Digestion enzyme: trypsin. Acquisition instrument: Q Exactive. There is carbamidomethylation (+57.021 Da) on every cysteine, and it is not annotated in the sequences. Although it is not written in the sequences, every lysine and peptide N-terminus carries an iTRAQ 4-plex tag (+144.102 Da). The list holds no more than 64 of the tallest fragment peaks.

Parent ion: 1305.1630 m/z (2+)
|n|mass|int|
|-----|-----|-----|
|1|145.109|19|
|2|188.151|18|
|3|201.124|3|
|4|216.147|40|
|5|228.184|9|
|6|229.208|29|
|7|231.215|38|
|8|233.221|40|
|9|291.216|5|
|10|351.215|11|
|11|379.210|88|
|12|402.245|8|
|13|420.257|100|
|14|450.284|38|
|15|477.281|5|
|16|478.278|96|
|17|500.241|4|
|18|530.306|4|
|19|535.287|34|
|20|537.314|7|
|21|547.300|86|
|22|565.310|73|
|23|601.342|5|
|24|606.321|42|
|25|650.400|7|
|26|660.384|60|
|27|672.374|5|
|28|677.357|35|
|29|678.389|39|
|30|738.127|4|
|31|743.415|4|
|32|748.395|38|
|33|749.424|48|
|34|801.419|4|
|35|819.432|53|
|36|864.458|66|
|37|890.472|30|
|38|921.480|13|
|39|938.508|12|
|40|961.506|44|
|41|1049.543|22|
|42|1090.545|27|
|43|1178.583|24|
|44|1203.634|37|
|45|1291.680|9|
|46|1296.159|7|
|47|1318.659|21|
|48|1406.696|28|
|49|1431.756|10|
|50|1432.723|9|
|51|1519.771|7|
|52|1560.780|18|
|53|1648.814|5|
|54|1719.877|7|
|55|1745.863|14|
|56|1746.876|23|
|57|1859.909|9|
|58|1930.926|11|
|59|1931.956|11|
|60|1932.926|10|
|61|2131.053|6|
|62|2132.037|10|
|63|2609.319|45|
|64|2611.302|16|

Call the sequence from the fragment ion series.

The precursor's neutral mass is 2608.311 Da, given m/z 1305.1630 and charge 2+.

For the y series, read from the C-terminus and start from water plus a proton (19.018):
y2 420.257: +401.239 = a gap that may be E + K(+144.10) (this step gives no order)
y3 535.287: +115.030 = D
y4 606.321: +71.034 = A
y5 677.357: +71.036 = A
y6 748.395: +71.038 = A
y7 819.432: +71.037 = A
y8 890.472: +71.040 = A
y9 961.506: +71.034 = A
y10 1090.545: +129.039 = E
y11 1203.634: +113.089 = L/I
y12 1318.659: +115.025 = D
y13 1431.756: +113.097 = L/I
y14 1560.780: +129.024 = E
y16 1745.863: +185.083 = a gap that may be A + N, or G + Q (this step gives no order)
y(n) 2132.037: +386.174 = a gap that this step does not resolve
End of the y ladder to MH+: 477.28 = a gap that this step does not resolve

Starting from a proton (1.007), the b series reads from the N-terminus:
b1 216.147: +215.140 = A with the terminal +144.10
b2 379.210: +163.063 = Y
b3 478.278: +99.068 = V
b4 565.310: +87.032 = S
b5 678.389: +113.079 = L/I
b6 749.424: +71.035 = A
b7 864.458: +115.034 = D
b8 921.480: +57.022 = G
b9 1049.543: +128.063 = Q
b10 1178.583: +129.040 = E
b11 1291.680: +113.097 = L/I
b12 1406.696: +115.016 = D
b13 1519.771: +113.075 = L/I
b14 1648.814: +129.043 = E

Putting the steps together: AYVSLADGQELDLEAAAAAAD<gap 401.239>. This is not a full sequence. Each L may be isoleucine.

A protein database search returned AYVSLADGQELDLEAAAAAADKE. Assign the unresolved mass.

K[+144.1021]E weighs 401.240, for the gap of 401.239.
Whole peptide: calculated 2608.311 Da, measured 2608.311.

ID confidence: confident
Peak labels:
145.109 whole tag
188.151 a1
201.124 internal SL
216.147 b1
351.215 a2
379.210 b2
402.245 y2-H2O
420.257 y2
450.284 a3
478.278 b3
530.306 internal AADK
535.287 y3
537.314 a4
547.300 b4-H2O
565.310 b4
606.321 y4
650.400 a5
660.384 b5-H2O
677.357 y5
678.389 b5
748.395 y6
749.424 b6
801.419 y7-H2O
819.432 y7
864.458 b7
890.472 y8
921.480 b8
961.506 y9
1049.543 b9
1090.545 y10
1178.583 b10
1203.634 y11
1291.680 b11
1296.159 precursor-H2O++
1318.659 y12
1406.696 b12
1431.756 y13
1519.771 b13
1560.780 y14
1648.814 b14
1719.877 b15
1745.863 y16
1746.876 y16 iso1
1931.956 y18
2132.037 y20
2609.319 precursor